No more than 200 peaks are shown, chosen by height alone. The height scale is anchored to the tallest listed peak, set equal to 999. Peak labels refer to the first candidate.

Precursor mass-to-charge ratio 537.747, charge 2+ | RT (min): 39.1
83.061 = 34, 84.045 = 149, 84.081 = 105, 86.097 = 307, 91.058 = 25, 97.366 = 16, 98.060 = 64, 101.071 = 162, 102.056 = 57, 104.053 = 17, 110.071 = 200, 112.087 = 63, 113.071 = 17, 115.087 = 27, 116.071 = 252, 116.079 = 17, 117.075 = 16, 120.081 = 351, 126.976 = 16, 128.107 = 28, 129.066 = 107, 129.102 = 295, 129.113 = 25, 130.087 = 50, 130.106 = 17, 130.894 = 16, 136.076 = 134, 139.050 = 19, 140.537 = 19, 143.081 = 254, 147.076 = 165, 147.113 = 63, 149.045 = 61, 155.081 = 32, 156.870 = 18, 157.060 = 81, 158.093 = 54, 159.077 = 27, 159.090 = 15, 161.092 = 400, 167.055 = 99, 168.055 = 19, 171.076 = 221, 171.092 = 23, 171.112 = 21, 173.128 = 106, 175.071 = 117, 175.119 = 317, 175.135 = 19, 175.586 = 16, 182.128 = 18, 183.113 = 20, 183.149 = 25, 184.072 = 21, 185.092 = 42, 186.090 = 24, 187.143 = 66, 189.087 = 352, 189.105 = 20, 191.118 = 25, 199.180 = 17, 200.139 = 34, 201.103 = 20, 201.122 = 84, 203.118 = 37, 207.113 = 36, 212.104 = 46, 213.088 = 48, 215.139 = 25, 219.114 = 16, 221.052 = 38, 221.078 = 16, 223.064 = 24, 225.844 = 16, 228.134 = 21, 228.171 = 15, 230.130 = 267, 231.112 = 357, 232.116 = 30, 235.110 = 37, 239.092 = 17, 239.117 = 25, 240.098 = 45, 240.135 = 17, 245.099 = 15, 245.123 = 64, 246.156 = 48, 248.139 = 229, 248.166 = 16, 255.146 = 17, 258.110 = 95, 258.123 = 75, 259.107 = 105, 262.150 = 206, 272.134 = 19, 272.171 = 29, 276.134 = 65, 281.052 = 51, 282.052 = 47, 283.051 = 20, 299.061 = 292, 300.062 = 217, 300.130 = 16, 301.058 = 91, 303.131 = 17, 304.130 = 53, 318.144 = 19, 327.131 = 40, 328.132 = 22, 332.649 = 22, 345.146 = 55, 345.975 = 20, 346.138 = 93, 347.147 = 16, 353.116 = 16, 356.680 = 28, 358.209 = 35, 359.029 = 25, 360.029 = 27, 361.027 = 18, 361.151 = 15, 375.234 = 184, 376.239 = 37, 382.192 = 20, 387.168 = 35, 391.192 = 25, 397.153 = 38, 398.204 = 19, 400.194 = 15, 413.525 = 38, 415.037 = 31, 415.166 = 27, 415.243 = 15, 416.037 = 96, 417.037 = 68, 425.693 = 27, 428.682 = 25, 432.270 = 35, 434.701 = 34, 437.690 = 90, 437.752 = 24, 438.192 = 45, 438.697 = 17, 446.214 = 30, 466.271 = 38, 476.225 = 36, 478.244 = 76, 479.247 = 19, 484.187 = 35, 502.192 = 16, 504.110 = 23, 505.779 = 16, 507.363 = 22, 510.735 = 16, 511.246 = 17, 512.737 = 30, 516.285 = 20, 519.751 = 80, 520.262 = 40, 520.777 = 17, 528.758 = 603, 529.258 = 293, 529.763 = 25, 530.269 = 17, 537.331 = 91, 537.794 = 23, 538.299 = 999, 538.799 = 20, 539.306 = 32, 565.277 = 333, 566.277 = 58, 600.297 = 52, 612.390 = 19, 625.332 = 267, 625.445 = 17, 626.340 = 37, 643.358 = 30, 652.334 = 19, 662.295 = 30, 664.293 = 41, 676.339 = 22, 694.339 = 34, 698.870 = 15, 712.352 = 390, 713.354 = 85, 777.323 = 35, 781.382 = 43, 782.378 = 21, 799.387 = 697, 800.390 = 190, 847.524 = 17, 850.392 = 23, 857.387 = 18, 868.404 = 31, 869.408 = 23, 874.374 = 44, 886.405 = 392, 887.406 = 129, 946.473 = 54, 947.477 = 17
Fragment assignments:
mz,ion
175.119,y1
262.150,y2
375.234,y3
478.244,y4
565.277,y5
712.352,y6
356.680,y6++
400.194,y7++
886.405,y8
189.087,b2
158.093,y1-NH3
245.123,y2-NH3
358.209,y3-NH3
694.339,y6-H2O
391.192,y7-H2O++
868.404,y8-H2O
434.701,y8-H2O++
171.076,b2-H2O
258.110,b3-H2O
161.092,a2
304.130,internal SCL
86.097,immonium L/I
112.087,immonium R-NH3
120.081,immonium F
129.113,immonium R
376.239,y3 M+1
479.247,y4 M+1
566.277,y5 M+1
713.354,y6 M+1
869.408,y8-H2O M+1
887.406,y8 M+1
Potential peptides:
1. STSSFSCLSR	99%
Modifications: none
Calculated mass: 1073.4812 Da
Share of listed intensity explained: 28%
Bonds covered: 8 of 9
Protein match: Keratin, type II cytoskeletal 2 epidermal (KRT2, P35908)
Position in protein: 36-45
Precursor neutral mass: 1073.479 Da

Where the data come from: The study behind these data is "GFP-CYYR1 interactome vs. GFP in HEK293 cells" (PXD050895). The analysed material came from Homo sapiens. Conditions of this sample: strain: HEK293; material: cell lysate; extract: GFP-Trap affinity pull-down. Digestion protease: trypsin. Acquisition: HCD on Q Exactive HF-X.